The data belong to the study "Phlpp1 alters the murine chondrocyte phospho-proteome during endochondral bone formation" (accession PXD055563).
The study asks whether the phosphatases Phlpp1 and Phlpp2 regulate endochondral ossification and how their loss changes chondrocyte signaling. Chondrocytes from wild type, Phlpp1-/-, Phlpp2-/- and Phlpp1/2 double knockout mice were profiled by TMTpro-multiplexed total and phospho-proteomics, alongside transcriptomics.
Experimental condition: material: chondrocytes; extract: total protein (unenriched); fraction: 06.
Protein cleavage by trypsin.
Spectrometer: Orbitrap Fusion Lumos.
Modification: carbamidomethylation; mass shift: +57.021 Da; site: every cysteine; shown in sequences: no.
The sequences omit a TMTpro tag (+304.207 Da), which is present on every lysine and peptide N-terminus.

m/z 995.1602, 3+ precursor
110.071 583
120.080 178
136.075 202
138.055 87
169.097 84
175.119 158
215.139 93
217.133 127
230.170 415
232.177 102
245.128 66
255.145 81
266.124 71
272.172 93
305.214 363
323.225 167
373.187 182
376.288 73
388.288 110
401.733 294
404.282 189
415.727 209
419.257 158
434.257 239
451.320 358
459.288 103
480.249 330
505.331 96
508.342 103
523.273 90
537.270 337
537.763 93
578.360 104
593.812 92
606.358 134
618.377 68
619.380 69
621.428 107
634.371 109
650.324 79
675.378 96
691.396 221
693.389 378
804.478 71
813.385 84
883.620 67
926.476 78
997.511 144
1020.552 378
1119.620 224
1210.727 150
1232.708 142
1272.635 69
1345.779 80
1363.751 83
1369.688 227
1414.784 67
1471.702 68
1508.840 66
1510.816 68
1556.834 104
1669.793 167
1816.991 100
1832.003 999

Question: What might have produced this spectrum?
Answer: PGFSHENIQGGGEPFQALYNYTPR
Match confidence: 99%
Next best: none close

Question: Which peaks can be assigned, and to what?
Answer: 110.071 immonium H, 120.080 immonium F, 136.075 immonium Y, 175.119 y1, 255.145 y2-NH3, 272.172 y2, 305.214 whole tag, 373.187 internal PFQ, 415.727 b5^2, 459.288 b2, 480.249 b6^2, 537.270 b7^2, 578.360 a3, 593.812 b8^2, 606.358 b3, 650.324 y5, 675.378 b4-H2O, 693.389 b4, 813.385 y6, 926.476 y7, 997.511 y8, 1272.635 y10, 1369.688 y11, 1669.793 y15

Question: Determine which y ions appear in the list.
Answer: y1, y2, y5, y6, y7, y8, y10, y11 and y15.

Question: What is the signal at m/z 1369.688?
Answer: The peak at m/z 1369.688 is the ion y11, which here means the last 11 residues (PFQALYNYTPR), charge 1+.

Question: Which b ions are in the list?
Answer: b2, b3, b4, b5, b6, b7 and b8.